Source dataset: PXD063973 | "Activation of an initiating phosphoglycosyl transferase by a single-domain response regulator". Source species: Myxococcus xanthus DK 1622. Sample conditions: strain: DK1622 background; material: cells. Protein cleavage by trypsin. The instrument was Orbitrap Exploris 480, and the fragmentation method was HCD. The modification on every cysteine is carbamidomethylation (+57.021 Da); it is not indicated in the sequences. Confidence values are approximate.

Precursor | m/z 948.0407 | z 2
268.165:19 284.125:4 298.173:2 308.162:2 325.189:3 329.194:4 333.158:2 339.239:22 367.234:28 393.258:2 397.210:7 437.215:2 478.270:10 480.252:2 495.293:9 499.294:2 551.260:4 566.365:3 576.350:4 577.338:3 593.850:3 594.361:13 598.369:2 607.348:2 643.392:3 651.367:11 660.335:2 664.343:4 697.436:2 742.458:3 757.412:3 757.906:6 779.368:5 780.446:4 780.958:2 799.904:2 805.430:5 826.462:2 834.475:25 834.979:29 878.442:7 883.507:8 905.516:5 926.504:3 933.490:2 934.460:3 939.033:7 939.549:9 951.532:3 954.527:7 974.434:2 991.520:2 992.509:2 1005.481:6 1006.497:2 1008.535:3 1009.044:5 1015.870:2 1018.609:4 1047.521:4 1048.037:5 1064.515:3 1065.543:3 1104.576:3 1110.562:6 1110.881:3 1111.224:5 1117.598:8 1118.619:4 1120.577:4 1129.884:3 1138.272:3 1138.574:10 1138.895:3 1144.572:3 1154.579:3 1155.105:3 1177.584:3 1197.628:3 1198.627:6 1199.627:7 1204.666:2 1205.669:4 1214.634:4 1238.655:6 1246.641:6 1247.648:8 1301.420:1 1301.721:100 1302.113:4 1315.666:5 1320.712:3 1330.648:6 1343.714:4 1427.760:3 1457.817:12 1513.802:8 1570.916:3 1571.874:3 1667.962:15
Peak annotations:
  643.392 y7
  742.458 y8
  905.516 y9
  1018.609 y10
  1204.666 y12
  1301.721 y13
  651.367 y13^2+
  1457.817 y15
  1570.916 y16
  1667.962 y17
  834.475 y17^2+
  325.189 b3
  495.293 b5
  594.361 b6
  308.162 b3-NH3
  478.270 b5-NH3
  576.350 b6-H2O
  577.338 b6-NH3
  566.365 a6
  939.033 p-H2O^2+
  268.165 internal PIG
  284.125 internal PGE
  367.234 internal VPIG
  397.210 internal PGEL
  834.979 y17^2+ M+1
Match: QVPIGVPGELYVGGVALAR 99%
PTMs: none
Elemental formula: C87H143N23O24
Precursor error: -0.4 ppm
Protein's organism: Myxococcus xanthus
Neutral mass: 1894.067 Da
Stretches of unproven order: Q1-V2, G8-E9, G13-R19